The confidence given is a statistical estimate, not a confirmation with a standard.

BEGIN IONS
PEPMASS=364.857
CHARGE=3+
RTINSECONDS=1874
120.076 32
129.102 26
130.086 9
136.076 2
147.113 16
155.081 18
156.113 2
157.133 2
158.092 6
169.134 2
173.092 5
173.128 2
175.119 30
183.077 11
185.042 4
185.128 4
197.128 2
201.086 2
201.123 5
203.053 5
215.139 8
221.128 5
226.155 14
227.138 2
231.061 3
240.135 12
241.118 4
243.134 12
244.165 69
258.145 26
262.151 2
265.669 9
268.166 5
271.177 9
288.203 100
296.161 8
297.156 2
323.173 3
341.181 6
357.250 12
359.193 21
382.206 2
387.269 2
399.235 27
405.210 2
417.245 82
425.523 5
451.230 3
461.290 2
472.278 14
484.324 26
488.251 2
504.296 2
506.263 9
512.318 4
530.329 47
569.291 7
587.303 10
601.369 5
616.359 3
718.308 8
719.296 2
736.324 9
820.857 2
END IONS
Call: KETFDDLPK [very high, 99%]
Modified residues: none
Calculated monoisotopic mass: 1091.5499 Da
Matched intensity: 34%
Cleavages seen: 7 of 8
Neutral mass: 1091.549 Da
Residues whose order the peaks leave open: K1-E2
Labelled peaks: 129.102 y1-18, 130.086 y1-17, 147.113 y1, 226.155 y2-18, 227.138 y2-17, 240.135 b2-18, 241.118 b2-17, 244.165 y2, 258.145 b2, 341.181 b3-18, 357.250 y3, 359.193 b3, 472.278 y4, 488.251 b4-18, 506.263 b4, 569.291 y5-18, 587.303 y5, 718.308 b6-18

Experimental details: Organisms in this study: Homo sapiens and Mus musculus. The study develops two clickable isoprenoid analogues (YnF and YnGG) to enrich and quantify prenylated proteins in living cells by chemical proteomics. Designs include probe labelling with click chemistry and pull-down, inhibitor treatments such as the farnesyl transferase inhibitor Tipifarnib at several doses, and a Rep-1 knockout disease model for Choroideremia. Proteolytic enzyme: trypsin. The instrument in this experiment was Q Exactive.